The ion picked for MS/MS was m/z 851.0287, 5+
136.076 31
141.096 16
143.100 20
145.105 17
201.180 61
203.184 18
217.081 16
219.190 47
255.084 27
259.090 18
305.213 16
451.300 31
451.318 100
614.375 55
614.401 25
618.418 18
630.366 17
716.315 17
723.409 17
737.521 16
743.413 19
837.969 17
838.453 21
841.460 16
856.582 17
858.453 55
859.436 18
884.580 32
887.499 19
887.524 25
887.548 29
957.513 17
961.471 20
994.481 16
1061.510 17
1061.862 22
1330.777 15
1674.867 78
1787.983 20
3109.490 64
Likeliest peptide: [iTRAQ8plex]-K[iTRAQ8plex]FPMFADNDLSEFDESRDEVEALVDEYK[iTRAQ8plex]
Est. probability: 0.99
Modifications: an iTRAQ 8-plex tag on the N-terminus, an iTRAQ 8-plex tag on K1 and an iTRAQ 8-plex tag on K28; Formula: C168[13C]21H288N43[15N]3O62S; Explained intensity: 50%; Backbone bonds with an ion: 14 of 27; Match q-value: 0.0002; Stretches of unproven order: P3-F5, N8-D9, S11-E19, E21-L23
Labelled peaks: {"Imm-Y": 136.08, "int SE": 217.08, "whole tag": 305.21, "y1": 451.32, "y2": 614.38, "b5++": 630.37, "b7++": 723.41, "b1": 737.52, "y3": 743.41, "a2": 856.58, "y4": 858.45, "b2": 884.58, "y5": 957.51, "b19+++": 961.47, "b20+++": 994.48, "b6": 1330.78, "b9": 1674.87, "b10": 1787.98}

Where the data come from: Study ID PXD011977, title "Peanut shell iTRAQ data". The sample material stems from Arachis hypogaea. The sample: run type: fraction series; material: shell; extract: high-pH reversed-phase peptide fraction; itraq channels: mixed treatment conditions. Digestion: trypsin. The instrument was TripleTOF 5600.